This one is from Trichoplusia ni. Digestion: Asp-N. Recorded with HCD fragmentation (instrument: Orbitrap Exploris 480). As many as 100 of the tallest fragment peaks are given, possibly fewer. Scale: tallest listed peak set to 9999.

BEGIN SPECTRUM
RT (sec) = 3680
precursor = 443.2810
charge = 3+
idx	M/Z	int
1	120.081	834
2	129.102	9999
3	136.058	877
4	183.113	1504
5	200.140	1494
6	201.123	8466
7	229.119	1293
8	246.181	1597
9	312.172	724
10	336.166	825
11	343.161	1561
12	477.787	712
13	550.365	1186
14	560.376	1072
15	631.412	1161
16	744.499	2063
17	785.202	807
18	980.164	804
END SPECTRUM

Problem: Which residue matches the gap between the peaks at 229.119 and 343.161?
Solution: The residue mass of asparagine (N) is 114.043, which matches the gap of 114.042.

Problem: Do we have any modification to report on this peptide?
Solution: No, none to report.

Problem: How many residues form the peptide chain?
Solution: It has 12 residues.

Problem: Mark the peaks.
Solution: 201.123: a2, 229.119: b2, 246.181: y2, 343.161: b3, 477.787: b9^2, 550.365: y10^2, 560.376: y5, 631.412: y6, 744.499: y7

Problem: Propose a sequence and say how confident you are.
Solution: {"DLNLKIASVKKV": "confident, 99%"}

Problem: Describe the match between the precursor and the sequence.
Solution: We calculate m/z 443.2818, so the error is -1.7 ppm.

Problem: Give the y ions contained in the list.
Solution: y2, y5, y6, y7 and y10.